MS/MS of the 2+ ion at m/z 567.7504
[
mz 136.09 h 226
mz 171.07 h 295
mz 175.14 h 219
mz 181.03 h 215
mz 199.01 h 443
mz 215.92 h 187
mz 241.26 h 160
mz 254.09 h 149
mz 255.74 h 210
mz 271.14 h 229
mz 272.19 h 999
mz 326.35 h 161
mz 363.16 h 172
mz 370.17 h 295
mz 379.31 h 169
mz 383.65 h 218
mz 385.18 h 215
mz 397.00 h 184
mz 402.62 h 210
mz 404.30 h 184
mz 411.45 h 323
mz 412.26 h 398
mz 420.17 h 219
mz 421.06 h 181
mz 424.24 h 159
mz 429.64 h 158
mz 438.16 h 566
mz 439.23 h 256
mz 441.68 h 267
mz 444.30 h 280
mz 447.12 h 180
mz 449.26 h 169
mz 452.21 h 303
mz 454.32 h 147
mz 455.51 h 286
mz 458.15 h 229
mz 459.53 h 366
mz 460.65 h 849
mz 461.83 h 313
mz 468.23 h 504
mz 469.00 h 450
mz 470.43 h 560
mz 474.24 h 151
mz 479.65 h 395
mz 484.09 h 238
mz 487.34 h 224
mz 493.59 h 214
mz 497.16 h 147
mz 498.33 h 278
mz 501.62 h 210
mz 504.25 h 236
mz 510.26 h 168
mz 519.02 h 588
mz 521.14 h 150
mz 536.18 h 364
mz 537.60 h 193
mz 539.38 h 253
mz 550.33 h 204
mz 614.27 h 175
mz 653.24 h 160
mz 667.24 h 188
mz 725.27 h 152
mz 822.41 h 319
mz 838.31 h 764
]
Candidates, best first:
1) TPGNQTPS[Phospho]PR: almost certain
Modified residues: phosphorylation on S8
Chemical formula: C43H72N15O19P
Monoisotopic mass: 1133.4867 Da
Error: -0.4 ppm
Matched intensity: 31%
Cleavages seen: 6 of 9
Organism: Mus musculus
Observed mass: 1133.486 Da
Residues the ladder does not order: T1-P2, G3-N4, P7-S8
Fragment ions:
- y1, 175.14
- y2, 272.19
- y4, 536.18
- b2, 199.01
- b4, 370.17
- b5, 498.33
- y2-H2O, 254.09
- y4-H3PO4, 438.16
- y5-H3PO4, 539.38
- y6-H3PO4, 667.24
- y8-H3PO4, 838.31
- b2-H2O, 181.03
- a2, 171.07
- parent-H3PO4++, 519.02

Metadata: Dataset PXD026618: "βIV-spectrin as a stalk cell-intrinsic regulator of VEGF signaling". This sample is of Mus musculus origin. Recorded for this sample: material: endothelial cells; extract: phosphopeptide enrichment, TiO2. MS used: Orbitrap Fusion Lumos. MS2 resolution: low (0.5 m/z tolerance).